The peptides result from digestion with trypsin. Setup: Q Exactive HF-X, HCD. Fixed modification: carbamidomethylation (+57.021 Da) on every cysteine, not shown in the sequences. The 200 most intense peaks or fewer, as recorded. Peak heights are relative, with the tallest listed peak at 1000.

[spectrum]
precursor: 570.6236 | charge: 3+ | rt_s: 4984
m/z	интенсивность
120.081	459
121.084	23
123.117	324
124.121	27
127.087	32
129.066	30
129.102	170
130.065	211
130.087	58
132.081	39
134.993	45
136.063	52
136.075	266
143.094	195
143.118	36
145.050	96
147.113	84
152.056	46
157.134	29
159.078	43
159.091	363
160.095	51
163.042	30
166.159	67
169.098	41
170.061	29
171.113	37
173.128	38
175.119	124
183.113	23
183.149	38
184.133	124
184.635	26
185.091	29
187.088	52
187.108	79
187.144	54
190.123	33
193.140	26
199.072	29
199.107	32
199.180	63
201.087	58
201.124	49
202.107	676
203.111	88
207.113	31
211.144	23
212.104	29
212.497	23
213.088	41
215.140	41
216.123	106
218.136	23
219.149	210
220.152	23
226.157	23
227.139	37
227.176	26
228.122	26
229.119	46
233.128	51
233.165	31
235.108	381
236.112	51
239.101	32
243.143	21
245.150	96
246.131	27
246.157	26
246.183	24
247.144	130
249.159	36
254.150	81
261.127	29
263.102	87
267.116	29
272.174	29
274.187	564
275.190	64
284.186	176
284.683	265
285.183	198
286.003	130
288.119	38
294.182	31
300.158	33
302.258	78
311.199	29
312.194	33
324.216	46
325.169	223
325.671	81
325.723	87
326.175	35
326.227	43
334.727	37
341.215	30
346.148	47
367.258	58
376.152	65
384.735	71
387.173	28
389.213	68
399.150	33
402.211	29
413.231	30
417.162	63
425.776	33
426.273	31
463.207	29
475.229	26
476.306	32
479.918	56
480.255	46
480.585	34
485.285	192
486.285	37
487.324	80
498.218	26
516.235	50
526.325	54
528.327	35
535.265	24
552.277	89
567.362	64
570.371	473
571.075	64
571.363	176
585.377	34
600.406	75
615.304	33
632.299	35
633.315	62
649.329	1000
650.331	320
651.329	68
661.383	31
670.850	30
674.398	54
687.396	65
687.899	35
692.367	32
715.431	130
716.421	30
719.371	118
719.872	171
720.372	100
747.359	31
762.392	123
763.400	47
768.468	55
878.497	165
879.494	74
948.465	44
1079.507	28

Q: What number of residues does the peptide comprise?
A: Peptide length = 14 residues.

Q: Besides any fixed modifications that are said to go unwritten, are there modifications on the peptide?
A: None.

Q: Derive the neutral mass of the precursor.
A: Multiplying (m/z − 1.00728) by 3 gives a neutral mass of 1708.849 Da.

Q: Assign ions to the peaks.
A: 175.119 [y1]; 274.187 [y2]; 389.213 [y3]; 552.277 [y4]; 649.329 [y5]; 325.169 [y5^2+]; 247.144 [b2]; 632.299 [y5-17]; 219.149 [a2]; 288.119 [SEA internal]; 376.152 [PYD internal]; 417.162 [SEAE internal]; 120.081 [Imm-F]; 136.075 [Imm-Y]; 159.091 [Imm-W]; 121.084 [Imm-F M+1]; 160.095 [Imm-W M+1]; 220.152 [a2 M+1]; 275.190 [y2 M+1]; 325.671 [y5^2+ M+1]; 326.175 [y5^2+ M+2]; 650.331 [y5 M+1]; 651.329 [y5 M+2]

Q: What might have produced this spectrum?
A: {"FVVSEAEWLPYDVR": 0.99}

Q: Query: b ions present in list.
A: b2.

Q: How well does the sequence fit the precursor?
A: The expected m/z is 570.6226, making the error +1.7 ppm.